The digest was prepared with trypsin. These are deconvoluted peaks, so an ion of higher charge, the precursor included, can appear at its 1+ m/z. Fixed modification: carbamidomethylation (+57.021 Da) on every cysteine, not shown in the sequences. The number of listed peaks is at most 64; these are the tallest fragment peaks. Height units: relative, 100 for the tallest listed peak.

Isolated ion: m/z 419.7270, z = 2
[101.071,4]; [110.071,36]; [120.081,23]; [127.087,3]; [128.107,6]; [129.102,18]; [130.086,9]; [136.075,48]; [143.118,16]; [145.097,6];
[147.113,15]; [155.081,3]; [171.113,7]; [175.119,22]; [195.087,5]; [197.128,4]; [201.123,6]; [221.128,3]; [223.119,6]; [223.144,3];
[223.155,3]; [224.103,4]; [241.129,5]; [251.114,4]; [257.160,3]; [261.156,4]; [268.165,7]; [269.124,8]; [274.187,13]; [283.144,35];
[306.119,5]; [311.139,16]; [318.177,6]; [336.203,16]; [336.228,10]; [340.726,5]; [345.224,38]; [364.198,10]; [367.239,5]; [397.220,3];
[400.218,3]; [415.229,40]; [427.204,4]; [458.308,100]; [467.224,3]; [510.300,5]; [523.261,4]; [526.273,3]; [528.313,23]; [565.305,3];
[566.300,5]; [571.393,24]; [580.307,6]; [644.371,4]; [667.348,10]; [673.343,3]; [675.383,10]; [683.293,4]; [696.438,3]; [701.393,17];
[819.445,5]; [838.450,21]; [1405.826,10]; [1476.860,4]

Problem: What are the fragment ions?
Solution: [(147.113, "y1"), (261.156, "y2"), (318.177, "y3"), (415.229, "y4"), (528.313, "y5"), (675.383, "y6"), (311.139, "b2"), (129.102, "y1-H2O"), (130.086, "y1-NH3"), (397.220, "y4-H2O"), (283.144, "a2"), (838.450, "precursor"), (268.165, "internal LPG"), (269.124, "internal PGN"), (120.081, "F immonium"), (136.075, "Y immonium")]

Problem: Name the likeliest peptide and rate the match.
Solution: YFLPGNK
Reliability: secure
Alternative assignments: none

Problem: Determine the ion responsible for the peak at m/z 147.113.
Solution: The peak at m/z 147.113 comes from y1, that is, the last residue (K), charge 1+.